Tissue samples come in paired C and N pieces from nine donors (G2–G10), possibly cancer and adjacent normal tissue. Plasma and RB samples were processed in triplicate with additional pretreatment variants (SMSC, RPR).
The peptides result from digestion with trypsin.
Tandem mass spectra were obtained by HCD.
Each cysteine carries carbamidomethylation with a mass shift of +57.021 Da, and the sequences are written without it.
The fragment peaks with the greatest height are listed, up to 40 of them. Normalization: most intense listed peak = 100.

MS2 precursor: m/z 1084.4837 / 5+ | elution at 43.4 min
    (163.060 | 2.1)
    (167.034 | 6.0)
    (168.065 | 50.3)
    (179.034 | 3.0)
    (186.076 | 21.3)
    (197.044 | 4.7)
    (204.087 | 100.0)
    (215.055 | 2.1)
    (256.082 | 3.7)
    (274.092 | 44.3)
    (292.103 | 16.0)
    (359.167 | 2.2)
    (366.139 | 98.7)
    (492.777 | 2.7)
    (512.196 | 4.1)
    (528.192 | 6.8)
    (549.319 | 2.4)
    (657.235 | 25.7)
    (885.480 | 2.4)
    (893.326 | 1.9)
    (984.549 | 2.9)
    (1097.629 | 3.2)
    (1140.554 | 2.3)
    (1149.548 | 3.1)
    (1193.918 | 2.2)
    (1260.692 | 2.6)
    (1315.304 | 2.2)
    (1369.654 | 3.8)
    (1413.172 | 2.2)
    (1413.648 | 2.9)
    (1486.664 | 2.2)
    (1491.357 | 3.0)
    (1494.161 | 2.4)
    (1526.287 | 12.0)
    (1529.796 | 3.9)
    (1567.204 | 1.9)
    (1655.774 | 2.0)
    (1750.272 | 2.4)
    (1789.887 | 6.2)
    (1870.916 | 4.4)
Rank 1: RSDSVILNVLYGPDAPTISPLNTSYR with an N-glycan of about 2570 Da, composition not settled (confidence 0.90)
Matched peaks: 204.087 is HexNAc oxonium, 366.139 is HexHexNAc oxonium, 168.065 is HexNAc-2H2O oxonium, 274.092 is NeuAc-H2O oxonium, 657.235 is HexHexNAcNeuAc oxonium, 186.076 is HexNAc-H2O oxonium, 292.103 is NeuAc oxonium, 1526.287 is Y1^2+, 528.192 is Hex2HexNAc oxonium, 1789.887 is Y4^2+, 1870.916 is Y5^2+, 1529.796 is b14, 1097.629 is b10, 984.549 is b9, 492.777 is b9^2+, 1260.692 is b11, 549.319 is b10^2+, 885.480 is b8, 359.167 is b3